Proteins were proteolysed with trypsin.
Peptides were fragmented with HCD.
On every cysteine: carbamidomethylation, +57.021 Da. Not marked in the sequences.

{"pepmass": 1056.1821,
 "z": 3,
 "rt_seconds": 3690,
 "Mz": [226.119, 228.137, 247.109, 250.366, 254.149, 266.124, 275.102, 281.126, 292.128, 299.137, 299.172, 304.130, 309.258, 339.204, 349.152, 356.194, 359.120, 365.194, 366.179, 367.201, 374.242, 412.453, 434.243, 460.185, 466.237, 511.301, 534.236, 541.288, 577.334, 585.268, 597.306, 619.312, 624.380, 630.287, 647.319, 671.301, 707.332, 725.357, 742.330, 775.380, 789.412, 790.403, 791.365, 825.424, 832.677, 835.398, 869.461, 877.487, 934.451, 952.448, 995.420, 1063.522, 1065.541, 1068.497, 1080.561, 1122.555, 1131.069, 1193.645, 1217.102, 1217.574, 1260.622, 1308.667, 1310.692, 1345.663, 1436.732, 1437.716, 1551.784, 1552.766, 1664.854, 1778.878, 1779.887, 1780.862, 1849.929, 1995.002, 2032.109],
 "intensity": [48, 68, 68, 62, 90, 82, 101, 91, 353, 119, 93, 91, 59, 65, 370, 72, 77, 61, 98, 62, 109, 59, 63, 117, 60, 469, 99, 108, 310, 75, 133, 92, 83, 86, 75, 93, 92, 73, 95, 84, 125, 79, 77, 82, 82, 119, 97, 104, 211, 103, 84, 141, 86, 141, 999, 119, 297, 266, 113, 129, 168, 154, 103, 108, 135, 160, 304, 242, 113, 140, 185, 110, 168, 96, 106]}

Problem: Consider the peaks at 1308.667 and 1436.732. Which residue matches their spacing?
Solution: The match is glutamine (Q): gap 128.065, residue mass 128.059.

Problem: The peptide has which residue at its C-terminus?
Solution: Lysine (K)

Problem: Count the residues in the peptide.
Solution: The peptide has 29 residues.

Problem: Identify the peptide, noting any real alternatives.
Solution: GQYQGLSGDPNSLANLDQDLPNNMIHQVK
Reliability: 0.99

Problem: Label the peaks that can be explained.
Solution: 1080.561 = y9; 511.301 = y4; 349.152 = b3; 292.128 = internal-QY; 1551.784 = y13; 1131.069 = y20++; 1193.645 = y10; 1779.887 = y15 iso1; 1260.622 = y23++; 1849.929 = y16; 1308.667 = y11; 1063.522 = y9-NH3; 1778.878 = y15; 1436.732 = y12; 299.137 = internal-PNS; 1122.555 = y20-NH3++; 460.185 = b4-NH3; 1217.102 = y22++; 1664.854 = y14; 374.242 = y3; 1345.663 = y25++; 534.236 = b5; 869.461 = y7; 299.172 = internal-QGL; 707.332 = internal-PNNMIH; 281.126 = internal-PNS-H2O; 630.287 = b6-NH3; 624.380 = y5; 266.124 = internal-HQ; 791.365 = b8; 359.120 = internal-DQD; 647.319 = b6; 228.137 = internal-NL; 365.194 = internal-HQV